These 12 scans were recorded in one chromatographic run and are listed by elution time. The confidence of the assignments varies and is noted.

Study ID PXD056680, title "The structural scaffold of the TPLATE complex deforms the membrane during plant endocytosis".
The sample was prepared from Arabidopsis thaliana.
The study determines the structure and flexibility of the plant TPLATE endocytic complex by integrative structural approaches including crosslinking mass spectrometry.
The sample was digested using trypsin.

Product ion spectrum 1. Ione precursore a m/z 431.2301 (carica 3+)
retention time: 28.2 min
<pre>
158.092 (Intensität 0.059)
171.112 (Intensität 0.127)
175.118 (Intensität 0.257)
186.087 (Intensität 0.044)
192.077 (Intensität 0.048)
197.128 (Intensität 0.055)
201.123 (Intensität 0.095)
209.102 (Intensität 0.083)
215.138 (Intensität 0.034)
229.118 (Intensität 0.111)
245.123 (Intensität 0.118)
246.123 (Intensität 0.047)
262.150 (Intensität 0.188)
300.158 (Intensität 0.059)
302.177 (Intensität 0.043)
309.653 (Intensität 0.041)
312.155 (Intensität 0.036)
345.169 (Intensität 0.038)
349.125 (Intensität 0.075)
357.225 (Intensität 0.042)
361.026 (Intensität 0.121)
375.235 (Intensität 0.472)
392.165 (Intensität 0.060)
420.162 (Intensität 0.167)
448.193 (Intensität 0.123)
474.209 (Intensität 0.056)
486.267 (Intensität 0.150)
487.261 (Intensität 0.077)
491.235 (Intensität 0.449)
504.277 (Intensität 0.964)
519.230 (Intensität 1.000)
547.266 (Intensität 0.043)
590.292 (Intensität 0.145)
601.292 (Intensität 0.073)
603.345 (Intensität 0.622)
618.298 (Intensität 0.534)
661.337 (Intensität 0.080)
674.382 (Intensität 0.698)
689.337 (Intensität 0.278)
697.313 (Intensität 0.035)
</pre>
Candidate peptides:
* AHD(-h2o)GGVVAVELSR	fairly high
Calculated monoisotopic mass: 1290.6680 Da; Bond coverage: 9 of 12; Precursor neutral mass: 1290.668 Da
Marked peaks:
m/z 519.230: b6
m/z 504.277: y4
m/z 674.382: y6
m/z 603.345: y5
m/z 618.298: b7
m/z 375.235: y3
m/z 491.235: a6
m/z 689.337: b8
m/z 175.118: y1
m/z 262.150: y2
m/z 420.162: b5
m/z 486.267: y4-H2O
m/z 171.112: int(VA)
m/z 245.123: y2-NH3
m/z 229.118: int(VE)
m/z 201.123: int(LS)
m/z 209.102: b2
m/z 661.337: a8
m/z 349.125: int(HD(-h2o)GG)
m/z 392.165: a5
m/z 158.092: y1-NH3
m/z 302.177: y5^2
m/z 357.225: y3-H2O
m/z 309.653: b7^2
m/z 345.169: b8^2

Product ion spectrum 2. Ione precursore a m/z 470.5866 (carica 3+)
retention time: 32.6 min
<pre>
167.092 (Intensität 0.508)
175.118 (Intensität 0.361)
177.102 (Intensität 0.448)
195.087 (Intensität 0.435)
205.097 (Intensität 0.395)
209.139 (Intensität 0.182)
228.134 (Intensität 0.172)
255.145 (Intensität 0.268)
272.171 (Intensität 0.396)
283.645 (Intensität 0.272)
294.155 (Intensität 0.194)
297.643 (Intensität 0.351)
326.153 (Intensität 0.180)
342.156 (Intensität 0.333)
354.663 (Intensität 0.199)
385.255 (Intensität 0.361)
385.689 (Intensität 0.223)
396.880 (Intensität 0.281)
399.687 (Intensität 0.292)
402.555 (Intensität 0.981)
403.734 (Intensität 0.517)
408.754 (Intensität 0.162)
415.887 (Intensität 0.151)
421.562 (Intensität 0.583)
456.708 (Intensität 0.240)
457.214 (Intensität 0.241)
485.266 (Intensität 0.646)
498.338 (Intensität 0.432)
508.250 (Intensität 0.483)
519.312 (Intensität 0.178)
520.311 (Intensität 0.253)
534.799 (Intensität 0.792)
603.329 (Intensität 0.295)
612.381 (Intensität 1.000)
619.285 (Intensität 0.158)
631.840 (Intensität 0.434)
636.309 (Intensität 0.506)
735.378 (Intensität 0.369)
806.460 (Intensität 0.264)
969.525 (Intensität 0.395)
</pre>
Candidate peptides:
* FGHVYH(cam)NLLPR	fairly high
Calculated monoisotopic mass: 1408.7364 Da; Bond coverage: 10 of 10; Precursor neutral mass: 1408.738 Da
Marked peaks:
m/z 612.381: y5
m/z 402.555: y9^3
m/z 534.799: y8^2
m/z 485.266: y7^2
m/z 421.562: y10^3
m/z 403.734: y6^2
m/z 167.092: int(GH-CO)
m/z 177.102: a2
m/z 195.087: int(GH)
m/z 631.840: y10^2
m/z 498.338: y4
m/z 272.171: y2
m/z 969.525: y7
m/z 205.097: b2
m/z 175.118: y1
m/z 385.255: y3
m/z 342.156: b3
m/z 603.329: y9^2
m/z 399.687: b6^2
m/z 255.145: y2-NH3
m/z 806.460: y6
m/z 457.214: b7^2 M+1
m/z 456.708: b7^2
m/z 294.155: int(GHV)
m/z 228.134: int(NL)

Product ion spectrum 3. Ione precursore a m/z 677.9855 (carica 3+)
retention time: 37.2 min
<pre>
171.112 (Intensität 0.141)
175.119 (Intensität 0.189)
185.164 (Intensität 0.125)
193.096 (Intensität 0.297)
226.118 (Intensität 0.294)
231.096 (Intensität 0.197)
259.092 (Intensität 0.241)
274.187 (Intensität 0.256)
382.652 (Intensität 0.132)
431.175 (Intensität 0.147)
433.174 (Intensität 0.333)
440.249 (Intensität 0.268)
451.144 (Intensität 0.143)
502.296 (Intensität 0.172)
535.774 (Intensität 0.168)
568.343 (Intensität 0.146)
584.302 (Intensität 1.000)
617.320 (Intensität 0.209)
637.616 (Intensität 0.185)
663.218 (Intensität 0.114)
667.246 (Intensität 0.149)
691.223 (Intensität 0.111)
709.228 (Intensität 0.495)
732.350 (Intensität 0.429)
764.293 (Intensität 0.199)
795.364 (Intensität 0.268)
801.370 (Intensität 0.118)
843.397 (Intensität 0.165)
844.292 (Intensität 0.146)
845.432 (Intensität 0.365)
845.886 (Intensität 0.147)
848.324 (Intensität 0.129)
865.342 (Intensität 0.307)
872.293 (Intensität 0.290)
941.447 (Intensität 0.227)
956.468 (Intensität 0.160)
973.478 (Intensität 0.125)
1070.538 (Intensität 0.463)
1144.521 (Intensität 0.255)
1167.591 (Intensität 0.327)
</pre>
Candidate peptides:
* TPGN(deam)DHQNPPQIDDVEVR	low
* TPGNDHQN(deam)PPQIDDVEVR	very low
* TPGNDHQ(deam)NPPQIDDVEVR	very low
The site of the modification is ambiguous.
Precursor neutral mass: 2030.935 Da
Marked peaks (best match):
m/z 584.302: y10^2
m/z 1070.538: y9
m/z 732.350: y6
m/z 845.432: y7
m/z 433.174: b8^2
m/z 1167.591: y10
m/z 865.342: b8
m/z 226.118: int(PQ)
m/z 274.187: y2
m/z 617.320: y5
m/z 175.119: y1
m/z 502.296: y4
m/z 535.774: y9^2
m/z 956.468: y8-NH3
m/z 171.112: a2

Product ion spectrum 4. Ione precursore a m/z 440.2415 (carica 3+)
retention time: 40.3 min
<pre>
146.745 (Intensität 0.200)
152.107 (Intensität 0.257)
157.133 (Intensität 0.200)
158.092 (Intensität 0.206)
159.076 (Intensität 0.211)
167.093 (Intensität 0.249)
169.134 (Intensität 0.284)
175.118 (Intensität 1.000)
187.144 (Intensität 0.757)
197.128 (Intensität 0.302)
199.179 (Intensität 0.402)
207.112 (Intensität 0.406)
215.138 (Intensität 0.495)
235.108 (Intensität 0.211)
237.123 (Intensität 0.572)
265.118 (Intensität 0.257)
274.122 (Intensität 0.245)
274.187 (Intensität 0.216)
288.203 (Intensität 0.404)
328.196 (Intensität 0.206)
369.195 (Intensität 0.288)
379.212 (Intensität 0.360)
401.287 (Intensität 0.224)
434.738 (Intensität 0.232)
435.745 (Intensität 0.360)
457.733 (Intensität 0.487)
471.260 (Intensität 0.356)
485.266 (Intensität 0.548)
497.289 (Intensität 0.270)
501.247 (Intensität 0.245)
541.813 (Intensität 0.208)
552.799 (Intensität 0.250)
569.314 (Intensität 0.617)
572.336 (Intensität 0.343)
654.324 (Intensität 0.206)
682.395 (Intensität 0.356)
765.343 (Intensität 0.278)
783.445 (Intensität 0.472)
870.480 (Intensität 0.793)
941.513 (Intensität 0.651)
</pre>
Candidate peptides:
* LTYASTLSH(cam)LR	medium
Precursor neutral mass: 1317.703 Da
Marked peaks:
m/z 175.118: y1
m/z 870.480: y7
m/z 187.144: a2
m/z 941.513: y8
m/z 569.314: y4
m/z 237.123: int(TY-CO)
m/z 215.138: b2
m/z 783.445: y6
m/z 207.112: int(YA-CO)
m/z 288.203: y2
m/z 435.745: y7^2
m/z 682.395: y5
m/z 471.260: y8^2
m/z 197.128: b2-H2O
m/z 265.118: int(TY)
m/z 159.076: int(AS)
m/z 235.108: int(YA)
m/z 158.092: y1-NH3

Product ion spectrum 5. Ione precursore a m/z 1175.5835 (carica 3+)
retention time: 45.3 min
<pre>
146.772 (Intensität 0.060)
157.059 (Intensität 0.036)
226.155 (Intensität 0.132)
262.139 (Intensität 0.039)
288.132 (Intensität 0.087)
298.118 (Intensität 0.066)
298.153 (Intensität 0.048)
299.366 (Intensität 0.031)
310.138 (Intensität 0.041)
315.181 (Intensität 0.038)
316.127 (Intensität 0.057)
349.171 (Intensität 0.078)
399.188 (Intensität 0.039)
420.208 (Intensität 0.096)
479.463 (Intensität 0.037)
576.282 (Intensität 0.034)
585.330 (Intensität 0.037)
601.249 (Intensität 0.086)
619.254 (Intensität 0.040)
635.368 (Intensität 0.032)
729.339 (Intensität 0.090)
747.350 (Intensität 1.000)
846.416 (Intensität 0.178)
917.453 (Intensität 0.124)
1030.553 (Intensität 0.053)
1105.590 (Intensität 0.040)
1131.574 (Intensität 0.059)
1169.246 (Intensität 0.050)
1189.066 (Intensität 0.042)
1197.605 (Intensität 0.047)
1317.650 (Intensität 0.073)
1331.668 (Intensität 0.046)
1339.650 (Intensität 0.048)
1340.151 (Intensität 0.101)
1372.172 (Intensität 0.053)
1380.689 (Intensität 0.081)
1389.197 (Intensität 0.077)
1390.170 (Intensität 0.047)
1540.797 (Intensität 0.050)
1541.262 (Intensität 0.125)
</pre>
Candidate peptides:
* EWKPKPVVNHNTTQGSGASSTGETLAVPTEASDK selected as M+1	medium
Precursor neutral mass: 3523.729 Da (M+1 peak)
Marked peaks:
m/z 747.350: y7
m/z 846.416: y8
m/z 226.155: int(KP)
m/z 917.453: y9
m/z 1340.151: b26^2 M+1
m/z 420.208: y4
m/z 729.339: y7-H2O
m/z 288.132: a2
m/z 1380.689: b27-NH3^2
m/z 349.171: y3
m/z 1389.197: b27^2
m/z 1317.650: y13
m/z 298.118: b2-H2O
m/z 1131.574: y11
m/z 316.127: b2
m/z 1169.246: precursor-H2O^3
m/z 1339.650: b26^2
m/z 399.188: int(PTEA)
m/z 262.139: y2
m/z 315.181: int(WK)

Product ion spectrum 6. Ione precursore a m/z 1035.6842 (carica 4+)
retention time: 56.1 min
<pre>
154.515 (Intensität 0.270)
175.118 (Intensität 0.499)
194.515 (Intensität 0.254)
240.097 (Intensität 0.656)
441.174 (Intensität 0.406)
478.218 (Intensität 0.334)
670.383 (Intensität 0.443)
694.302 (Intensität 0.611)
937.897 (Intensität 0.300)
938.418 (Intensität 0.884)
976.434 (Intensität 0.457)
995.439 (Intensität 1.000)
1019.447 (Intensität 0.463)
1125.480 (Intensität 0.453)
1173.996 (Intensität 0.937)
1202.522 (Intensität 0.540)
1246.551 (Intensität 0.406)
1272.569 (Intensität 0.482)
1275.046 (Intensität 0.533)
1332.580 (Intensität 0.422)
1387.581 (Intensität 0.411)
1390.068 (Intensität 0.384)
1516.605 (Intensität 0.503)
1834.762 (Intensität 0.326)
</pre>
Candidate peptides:
* EQNSSGEKEN(deam)GTVDDGSGPPDSPTHVEDNYGPFSETSDR selected as M+1	medium
* EQN(deam)SSGEKENGTVDDGSGPPDSPTHVEDNYGPFSETSDR selected as M+1	very low
Precursor neutral mass: 4138.708 Da (M+1 peak)
Marked peaks (best match):
m/z 995.439: y9
m/z 1173.996: y21^2
m/z 938.418: y8
m/z 240.097: b2-H2O
m/z 694.302: y6
m/z 1202.522: y22^2
m/z 1516.605: y13
m/z 175.118: y1
m/z 1272.569: y11
m/z 1019.447: y18^2
m/z 1125.480: y20^2
m/z 1387.581: y12
m/z 441.174: b4-H2O
m/z 478.218: y4

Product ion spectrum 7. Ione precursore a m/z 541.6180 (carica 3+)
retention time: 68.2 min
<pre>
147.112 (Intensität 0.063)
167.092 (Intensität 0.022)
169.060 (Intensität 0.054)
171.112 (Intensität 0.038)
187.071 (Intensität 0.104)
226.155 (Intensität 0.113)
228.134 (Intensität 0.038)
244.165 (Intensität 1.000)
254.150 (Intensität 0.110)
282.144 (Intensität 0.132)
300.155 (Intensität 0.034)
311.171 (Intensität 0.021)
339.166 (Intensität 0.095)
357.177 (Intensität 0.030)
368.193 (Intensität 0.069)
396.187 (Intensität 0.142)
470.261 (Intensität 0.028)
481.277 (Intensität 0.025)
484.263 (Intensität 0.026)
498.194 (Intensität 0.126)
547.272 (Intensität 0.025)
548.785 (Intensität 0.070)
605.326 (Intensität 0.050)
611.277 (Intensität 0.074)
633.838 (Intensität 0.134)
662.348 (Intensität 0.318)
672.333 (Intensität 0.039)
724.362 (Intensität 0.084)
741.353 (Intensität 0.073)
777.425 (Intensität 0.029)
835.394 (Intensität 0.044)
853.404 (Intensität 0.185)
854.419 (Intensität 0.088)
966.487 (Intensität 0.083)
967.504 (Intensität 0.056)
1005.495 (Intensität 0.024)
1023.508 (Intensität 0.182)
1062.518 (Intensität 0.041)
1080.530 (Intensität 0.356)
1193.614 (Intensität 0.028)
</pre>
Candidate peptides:
* EGLGGLELLH(cam)TSDPK	medium
Precursor neutral mass: 1621.832 Da
Marked peaks:
m/z 244.165: y2
m/z 662.348: y12^2
m/z 396.187: b5-H2O
m/z 633.838: y11^2
m/z 282.144: b3-H2O
m/z 498.194: int(H(cam)TSD)
m/z 226.155: y2-H2O
m/z 187.071: b2
m/z 339.166: b4-H2O
m/z 741.353: y6
m/z 548.785: y9^2
m/z 147.112: y1
m/z 169.060: b2-H2O
m/z 605.326: y10^2
m/z 171.112: int(GL)
m/z 228.134: int(GLG)
m/z 300.155: b3
m/z 357.177: b4
m/z 484.263: y8^2
m/z 547.272: y5

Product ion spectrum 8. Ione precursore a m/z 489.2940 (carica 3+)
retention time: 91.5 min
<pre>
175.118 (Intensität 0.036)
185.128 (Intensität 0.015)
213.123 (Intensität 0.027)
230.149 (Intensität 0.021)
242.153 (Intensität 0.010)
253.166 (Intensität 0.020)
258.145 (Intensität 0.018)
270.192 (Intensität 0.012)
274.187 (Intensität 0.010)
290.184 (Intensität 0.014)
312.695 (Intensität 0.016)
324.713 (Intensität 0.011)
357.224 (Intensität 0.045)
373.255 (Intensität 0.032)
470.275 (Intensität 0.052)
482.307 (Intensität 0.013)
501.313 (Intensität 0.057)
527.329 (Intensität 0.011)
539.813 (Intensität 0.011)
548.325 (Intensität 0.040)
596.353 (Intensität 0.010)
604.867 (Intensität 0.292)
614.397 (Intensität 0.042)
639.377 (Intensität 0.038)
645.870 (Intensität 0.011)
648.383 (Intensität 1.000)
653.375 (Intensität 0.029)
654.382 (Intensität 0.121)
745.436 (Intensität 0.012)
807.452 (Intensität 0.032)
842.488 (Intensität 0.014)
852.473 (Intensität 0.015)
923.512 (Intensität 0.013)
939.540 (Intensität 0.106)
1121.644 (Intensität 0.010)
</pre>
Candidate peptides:
* (cam)-ISLRPPMLQVVR	fairly high
Calculated monoisotopic mass: 1464.8599 Da; Bond coverage: 11 of 11; Precursor neutral mass: 1464.860 Da
Marked peaks:
m/z 648.383: y11^2
m/z 604.867: y10^2
m/z 939.540: y8
m/z 501.313: y4
m/z 470.275: y8^2
m/z 357.224: int(SLR)
m/z 614.397: y5
m/z 548.325: y9^2
m/z 639.377: y11-H2O^2
m/z 175.118: y1
m/z 373.255: y3
m/z 230.149: a2
m/z 258.145: b2
m/z 312.695: b5^2
m/z 852.473: b7
m/z 842.488: y7
m/z 270.192: int(LR)
m/z 745.436: y6
m/z 527.329: b4
m/z 539.813: y9-NH3^2
m/z 596.353: y10-NH3^2
m/z 274.187: y2

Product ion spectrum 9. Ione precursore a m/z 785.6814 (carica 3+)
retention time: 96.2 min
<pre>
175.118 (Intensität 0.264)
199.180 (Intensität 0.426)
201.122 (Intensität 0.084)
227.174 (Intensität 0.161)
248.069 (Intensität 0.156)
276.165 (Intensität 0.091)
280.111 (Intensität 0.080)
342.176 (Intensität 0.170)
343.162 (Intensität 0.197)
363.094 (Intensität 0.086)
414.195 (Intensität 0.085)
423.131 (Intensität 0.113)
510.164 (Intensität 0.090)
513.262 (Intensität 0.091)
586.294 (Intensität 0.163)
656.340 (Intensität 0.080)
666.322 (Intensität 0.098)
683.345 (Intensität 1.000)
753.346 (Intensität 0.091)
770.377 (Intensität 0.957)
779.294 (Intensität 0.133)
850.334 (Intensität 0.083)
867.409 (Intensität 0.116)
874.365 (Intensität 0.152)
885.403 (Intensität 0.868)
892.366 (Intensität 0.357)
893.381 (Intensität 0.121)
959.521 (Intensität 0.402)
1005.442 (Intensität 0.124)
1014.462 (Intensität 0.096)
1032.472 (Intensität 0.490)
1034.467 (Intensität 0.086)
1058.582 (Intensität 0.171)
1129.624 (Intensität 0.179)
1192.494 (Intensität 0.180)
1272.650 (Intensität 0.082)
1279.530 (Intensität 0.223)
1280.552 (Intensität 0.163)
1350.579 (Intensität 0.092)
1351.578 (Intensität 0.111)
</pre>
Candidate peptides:
* LISDC(cam)SSEIASC(cam)FDSPSD(-h2o)NLR	low
* LISDC(cam)SSEIASC(cam)FDSPS(-h2o)DNLR	very low
The site of the modification is ambiguous.
Precursor neutral mass: 2354.022 Da
Marked peaks (best match):
m/z 683.345: y6
m/z 770.377: y7
m/z 885.403: y8
m/z 1032.472: y9
m/z 199.180: a2
m/z 892.366: b8
m/z 175.118: y1
m/z 1279.530: y11
m/z 1192.494: y10
m/z 342.176: y6^2
m/z 586.294: y5
m/z 227.174: b2
m/z 248.069: int(C(cam)S)
m/z 874.365: b8-H2O
m/z 1005.442: b9
m/z 423.131: int(C(cam)FD)
m/z 1351.578: y12 M+1
m/z 666.322: y6-NH3
m/z 1014.462: y9-H2O
m/z 1350.579: y12
m/z 753.346: y7-NH3
m/z 510.164: int(SC(cam)FD)
m/z 363.094: int(SDC(cam))
m/z 201.122: int(IS)

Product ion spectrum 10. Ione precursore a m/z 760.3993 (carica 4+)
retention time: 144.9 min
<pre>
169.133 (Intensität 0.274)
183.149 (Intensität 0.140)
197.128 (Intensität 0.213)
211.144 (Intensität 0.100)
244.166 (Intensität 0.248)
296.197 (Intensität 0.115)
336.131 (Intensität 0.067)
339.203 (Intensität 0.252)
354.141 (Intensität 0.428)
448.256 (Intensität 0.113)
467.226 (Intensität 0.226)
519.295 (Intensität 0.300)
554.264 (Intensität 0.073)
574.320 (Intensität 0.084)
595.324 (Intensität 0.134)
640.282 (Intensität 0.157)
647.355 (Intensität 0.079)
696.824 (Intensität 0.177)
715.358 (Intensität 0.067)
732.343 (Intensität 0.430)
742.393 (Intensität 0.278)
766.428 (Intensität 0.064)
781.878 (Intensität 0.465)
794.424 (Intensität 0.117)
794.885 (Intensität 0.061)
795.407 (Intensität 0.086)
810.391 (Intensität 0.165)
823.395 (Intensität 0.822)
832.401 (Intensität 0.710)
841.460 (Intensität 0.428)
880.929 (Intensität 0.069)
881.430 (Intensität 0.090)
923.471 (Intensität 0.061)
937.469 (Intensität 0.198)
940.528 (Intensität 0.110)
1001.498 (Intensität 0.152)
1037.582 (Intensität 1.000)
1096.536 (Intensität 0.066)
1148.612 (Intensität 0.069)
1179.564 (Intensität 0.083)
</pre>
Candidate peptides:
* SEHISSDTEVH(cam)LAVTPLQPVVFFGFPK	low
* SEHISSDTE(cam)VHLAVTPLQPVVFFGFPK	very low
* SEHISSD(cam)TEVHLAVTPLQPVVFFGFPK	very low
The site of the modification is ambiguous.
Precursor neutral mass: 3037.568 Da
Marked peaks (best match):
m/z 1037.582: y9
m/z 823.395: b15-H2O^2
m/z 832.401: b15^2
m/z 781.878: b14^2
m/z 732.343: b13^2
m/z 354.141: b3
m/z 841.460: y7
m/z 519.295: y9^2
m/z 742.393: y6
m/z 169.133: int(PV-CO)
m/z 339.203: int(PLQ)
m/z 244.166: y2
m/z 467.226: b4
m/z 197.128: int(PV)
m/z 937.469: b17^2
m/z 696.824: b12^2
m/z 640.282: b11^2
m/z 1001.498: b18^2
m/z 183.149: int(PL-CO)
m/z 595.324: y5
m/z 296.197: int(PVV)
m/z 448.256: y4
m/z 940.528: y8
m/z 211.144: int(PL)
m/z 881.430: b16^2 M+1
m/z 647.355: int(PVVFFG)
m/z 1148.612: y10-NH3
m/z 880.929: b16^2
m/z 336.131: b3-H2O

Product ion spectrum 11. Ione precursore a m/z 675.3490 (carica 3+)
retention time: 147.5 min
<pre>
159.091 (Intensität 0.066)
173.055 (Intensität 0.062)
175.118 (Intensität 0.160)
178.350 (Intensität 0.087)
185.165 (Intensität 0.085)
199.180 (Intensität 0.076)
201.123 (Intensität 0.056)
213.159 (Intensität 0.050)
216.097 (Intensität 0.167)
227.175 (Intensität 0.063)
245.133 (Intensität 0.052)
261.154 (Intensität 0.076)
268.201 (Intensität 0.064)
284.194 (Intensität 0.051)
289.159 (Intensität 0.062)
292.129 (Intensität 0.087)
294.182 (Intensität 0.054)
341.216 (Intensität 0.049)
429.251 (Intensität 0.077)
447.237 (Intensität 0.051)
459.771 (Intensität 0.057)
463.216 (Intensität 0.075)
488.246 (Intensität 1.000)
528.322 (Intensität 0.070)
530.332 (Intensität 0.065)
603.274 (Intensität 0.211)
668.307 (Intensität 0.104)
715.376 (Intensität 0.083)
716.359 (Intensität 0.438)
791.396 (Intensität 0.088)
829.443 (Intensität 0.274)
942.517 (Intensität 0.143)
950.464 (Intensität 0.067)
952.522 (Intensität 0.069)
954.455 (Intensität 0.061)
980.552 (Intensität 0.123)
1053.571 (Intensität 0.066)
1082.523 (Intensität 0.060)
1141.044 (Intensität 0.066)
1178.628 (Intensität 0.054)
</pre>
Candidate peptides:
* SQFN(deam)SILYQLLLDPSER	fairly high
Calculated monoisotopic mass: 2023.0262 Da; Bond coverage: 9 of 16; Precursor neutral mass: 2023.025 Da
Marked peaks:
m/z 488.246: y4
m/z 716.359: y6
m/z 829.443: y7
m/z 603.274: y5
m/z 216.097: b2
m/z 175.118: y1
m/z 942.517: y8
m/z 791.396: b7
m/z 292.129: int(YQ)
m/z 199.180: int(IL-CO)
m/z 463.216: int(FN(deam)SI)
m/z 1053.571: y9-NH3
m/z 227.175: int(IL)
m/z 954.455: b8
m/z 1082.523: b9
m/z 201.123: int(SI)

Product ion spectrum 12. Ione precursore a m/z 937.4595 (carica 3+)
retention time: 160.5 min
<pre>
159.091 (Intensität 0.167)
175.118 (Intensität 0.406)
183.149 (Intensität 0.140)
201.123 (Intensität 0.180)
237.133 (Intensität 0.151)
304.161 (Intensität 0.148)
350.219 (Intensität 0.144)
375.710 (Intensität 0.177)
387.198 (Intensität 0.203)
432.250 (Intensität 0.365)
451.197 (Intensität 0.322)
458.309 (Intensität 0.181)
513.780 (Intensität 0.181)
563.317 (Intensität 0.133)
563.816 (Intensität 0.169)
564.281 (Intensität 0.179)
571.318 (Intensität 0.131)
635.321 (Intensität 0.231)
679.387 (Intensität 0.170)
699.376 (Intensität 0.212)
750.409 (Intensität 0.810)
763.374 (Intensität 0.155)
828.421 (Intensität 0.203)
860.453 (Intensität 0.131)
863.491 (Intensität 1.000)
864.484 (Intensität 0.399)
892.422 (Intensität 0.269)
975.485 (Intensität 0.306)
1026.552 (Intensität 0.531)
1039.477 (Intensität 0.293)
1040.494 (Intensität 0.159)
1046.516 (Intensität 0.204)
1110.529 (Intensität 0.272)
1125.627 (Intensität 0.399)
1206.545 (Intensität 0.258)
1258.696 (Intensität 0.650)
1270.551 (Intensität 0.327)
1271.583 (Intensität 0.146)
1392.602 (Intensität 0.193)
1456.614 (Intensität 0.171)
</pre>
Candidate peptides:
* HVIDTLALYVLDGEC(cam)AFEQAIM(ox)ER selected as M+1	high
Calculated monoisotopic mass: 2808.3463 Da; Bond coverage: 18 of 23; Precursor neutral mass: 2809.357 Da (M+1 peak)
Marked peaks:
m/z 863.491: b8
m/z 750.409: b7
m/z 1026.552: b9
m/z 175.118: y1
m/z 1125.627: b10
m/z 432.250: b8^2
m/z 1270.551: y10
m/z 451.197: y3
m/z 975.485: y8-CH4SO
m/z 1039.477: y8
m/z 1110.529: y9
m/z 892.422: y7
m/z 635.321: y5
m/z 699.376: y6-CH4SO
m/z 387.198: y3-CH4SO
m/z 828.421: y7-CH4SO
m/z 513.780: b9^2
m/z 564.281: y4
m/z 375.710: b7^2
m/z 1456.614: y12
m/z 679.387: b6
m/z 563.816: b10^2 M+1
m/z 763.374: y6
m/z 237.133: b2
m/z 304.161: y2
m/z 350.219: b3
m/z 563.317: b10^2
m/z 571.318: y5-CH4SO